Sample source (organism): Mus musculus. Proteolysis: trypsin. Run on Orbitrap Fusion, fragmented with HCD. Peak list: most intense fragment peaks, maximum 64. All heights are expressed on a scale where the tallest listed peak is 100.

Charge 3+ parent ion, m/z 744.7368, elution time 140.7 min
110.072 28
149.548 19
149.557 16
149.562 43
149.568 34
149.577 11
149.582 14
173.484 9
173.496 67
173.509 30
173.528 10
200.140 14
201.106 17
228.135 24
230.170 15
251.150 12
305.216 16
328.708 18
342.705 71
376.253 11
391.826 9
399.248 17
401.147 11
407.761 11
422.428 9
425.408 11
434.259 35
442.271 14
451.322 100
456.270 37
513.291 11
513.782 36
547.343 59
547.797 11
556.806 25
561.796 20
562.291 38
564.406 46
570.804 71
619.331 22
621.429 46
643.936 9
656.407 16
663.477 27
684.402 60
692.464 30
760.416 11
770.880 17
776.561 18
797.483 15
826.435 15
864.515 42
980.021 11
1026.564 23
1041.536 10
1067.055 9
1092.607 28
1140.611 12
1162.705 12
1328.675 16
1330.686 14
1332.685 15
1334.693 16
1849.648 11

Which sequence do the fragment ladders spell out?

Neutral precursor mass: 2231.189 Da, from m/z 744.7368 at charge 3+.

y ions in order from the C-terminus, measured from water plus a proton (19.018):
y1 451.322: +432.304 = K(+304.21)
y2 564.406: +113.084 = L/I
y3 621.429: +57.023 = G
y4 692.464: +71.035 = A
y6 864.515: +172.051 = a gap consistent with D + G
y8 1092.607: +228.092 = a gap consistent with D + L/I, or E + V, or M + P, or N + N
Whole peptide (MH+) minus the last y ion: 1139.59 = an unassigned stretch

Stepping through the b ions from the N-terminus, beginning from a proton (1.007):
b1 434.259: +433.252 = E with the terminal +304.21
b2 547.343: +113.084 = L/I
b3 684.402: +137.059 = H
b4 797.483: +113.081 = L/I
b6 1026.564: +229.081 = a gap consistent with D + N
b7 1140.611: +114.047 = N

These steps get as far as [TMTpro]-ELHL[gap 229.081]N[gap 228.092][gap 172.051]AGLK[TMTpro], leaving the gaps open. Mass does not tell L from I, so L stands for either.

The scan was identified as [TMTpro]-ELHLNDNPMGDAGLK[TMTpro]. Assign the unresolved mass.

229.081 = ND (calculated 229.070)
228.092 = PM (calculated 228.093)
172.051 = GD (calculated 172.048)
Total: 2231.187 Da calculated, 2231.189 Da from the precursor.

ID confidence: 0.99
Ion assignments: imm. H = 110.072; int(LN-CO) = 200.140; int(LN) = 228.135; int(LH) = 251.150; intact tag = 305.216; b3++ = 342.705; b4++ = 399.248; b1 = 434.259; y1 = 451.322; b5++ = 456.270; b6++ = 513.782; b2 = 547.343; b7-H2O++ = 561.796; b7-NH3++ = 562.291; y2 = 564.406; b7++ = 570.804; b8++ = 619.331; y3 = 621.429; a3 = 656.407; b3 = 684.402; y4 = 692.464; b11++ = 770.880; b4 = 797.483; y6 = 864.515; b6 = 1026.564; y8 = 1092.607; b7 = 1140.611